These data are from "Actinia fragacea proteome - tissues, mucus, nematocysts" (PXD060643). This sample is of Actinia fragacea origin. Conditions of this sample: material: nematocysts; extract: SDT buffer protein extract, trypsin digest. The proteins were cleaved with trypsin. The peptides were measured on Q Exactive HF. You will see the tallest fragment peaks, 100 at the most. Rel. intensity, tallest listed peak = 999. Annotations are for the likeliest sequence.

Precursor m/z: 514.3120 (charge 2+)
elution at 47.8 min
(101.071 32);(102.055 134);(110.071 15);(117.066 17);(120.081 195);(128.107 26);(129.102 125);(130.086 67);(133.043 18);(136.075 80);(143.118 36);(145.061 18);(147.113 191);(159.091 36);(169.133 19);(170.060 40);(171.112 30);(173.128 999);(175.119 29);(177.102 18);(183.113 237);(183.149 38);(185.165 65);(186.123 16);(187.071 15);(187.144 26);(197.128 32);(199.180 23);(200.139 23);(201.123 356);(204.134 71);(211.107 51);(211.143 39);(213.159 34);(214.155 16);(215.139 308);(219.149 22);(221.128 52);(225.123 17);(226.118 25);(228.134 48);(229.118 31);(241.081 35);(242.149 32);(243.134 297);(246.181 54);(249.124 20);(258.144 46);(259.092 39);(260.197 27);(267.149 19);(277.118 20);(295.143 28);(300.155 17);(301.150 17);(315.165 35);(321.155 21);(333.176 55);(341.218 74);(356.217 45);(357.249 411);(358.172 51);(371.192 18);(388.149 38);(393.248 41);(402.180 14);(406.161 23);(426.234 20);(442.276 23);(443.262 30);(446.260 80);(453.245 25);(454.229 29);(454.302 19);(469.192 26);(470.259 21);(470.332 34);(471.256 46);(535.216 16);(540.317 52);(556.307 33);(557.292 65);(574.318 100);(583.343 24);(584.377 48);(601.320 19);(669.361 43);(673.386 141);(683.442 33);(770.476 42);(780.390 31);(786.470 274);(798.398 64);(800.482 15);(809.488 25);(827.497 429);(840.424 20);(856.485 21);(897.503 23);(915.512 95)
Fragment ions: 117.066 = int(GS-CO) | 129.102 = y1-H2O+ | 130.086 = y1-NH3+ | 143.118 = int(LG-CO) | 145.061 = int(GS) | 147.113 = y1+ | 171.112 = int(LG) | 173.128 = a2+ | 183.113 = b2-H2O+ | 183.149 = int(IP-CO) | 200.139 = int(NI-CO) | 201.123 = b2+ | 211.143 = int(IP) | 228.134 = int(NI) | 258.144 = b3+ | 260.197 = y2+ | 301.150 = int(SVN) | 357.249 = y3+ | 358.172 = int(GSVN) | 426.234 = b5-H2O+ | 470.332 = y4+ | 584.377 = y5+ | 683.442 = y6+ | 770.476 = y7+ | 809.488 = y8-H2O+ | 827.497 = y8+
Potential peptides:
1. SLGSVNIPLK (confident)
Modified residues: none | Formula: C46H82N12O14 | Monoisotopic mass: 1026.6073 Da | Precursor error: +2.0 ppm | Intensity explained: 48% | Protein match: Myoferlin-like (LOC116304566, A0A6P8ISL3) | Measured neutral mass: 1026.609 Da | Residues whose order the peaks leave open: S1-L2
Another precursor seems to contribute: EVEEFFVK (2+, m/z 513.76): 229.118 = b2+ | 246.181 = y2+ | 393.248 = y3+ | 540.317 = y4+ | 669.361 = y5+ | 798.398 = y6+